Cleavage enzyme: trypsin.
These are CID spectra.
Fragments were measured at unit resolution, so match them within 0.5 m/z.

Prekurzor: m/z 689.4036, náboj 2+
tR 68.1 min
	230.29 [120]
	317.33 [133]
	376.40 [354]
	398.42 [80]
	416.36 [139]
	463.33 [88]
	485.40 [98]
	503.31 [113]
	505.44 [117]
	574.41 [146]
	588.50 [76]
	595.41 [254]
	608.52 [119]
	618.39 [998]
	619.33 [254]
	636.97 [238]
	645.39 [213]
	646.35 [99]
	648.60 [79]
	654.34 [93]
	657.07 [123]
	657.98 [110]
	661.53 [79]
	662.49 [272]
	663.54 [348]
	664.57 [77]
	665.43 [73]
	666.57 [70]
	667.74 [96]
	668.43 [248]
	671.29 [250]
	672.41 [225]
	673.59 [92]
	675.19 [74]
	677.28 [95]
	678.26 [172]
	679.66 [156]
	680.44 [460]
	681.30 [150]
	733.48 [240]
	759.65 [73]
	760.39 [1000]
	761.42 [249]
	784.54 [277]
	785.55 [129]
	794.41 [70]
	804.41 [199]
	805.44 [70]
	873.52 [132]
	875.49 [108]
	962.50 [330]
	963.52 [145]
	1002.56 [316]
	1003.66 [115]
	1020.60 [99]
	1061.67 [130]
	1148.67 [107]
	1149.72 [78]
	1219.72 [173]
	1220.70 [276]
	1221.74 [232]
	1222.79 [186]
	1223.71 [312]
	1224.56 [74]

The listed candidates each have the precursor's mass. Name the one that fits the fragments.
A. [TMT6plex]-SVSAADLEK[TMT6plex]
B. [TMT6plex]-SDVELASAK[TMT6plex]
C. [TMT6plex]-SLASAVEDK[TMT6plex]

Answer: A
Matched b and y fragment ions: 16 for A, 4 for B and 5 for C.

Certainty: confident, 99%
Fragment matches: {"376.40": "y1", "505.44": "y2", "618.39": "y3", "733.48": "y4", "804.41": "y5", "875.49": "y6", "962.50": "y7", "1061.67": "y8", "317.33": "b1", "416.36": "b2", "503.31": "b3", "574.41": "b4", "645.39": "b5", "760.39": "b6", "873.52": "b7", "1002.56": "b8", "680.44": "precursor-H2O 2+", "619.33": "y3 13C", "646.35": "b5 13C", "761.42": "b6 13C", "805.44": "y5 13C", "963.52": "y7 13C", "1003.66": "b8 13C"}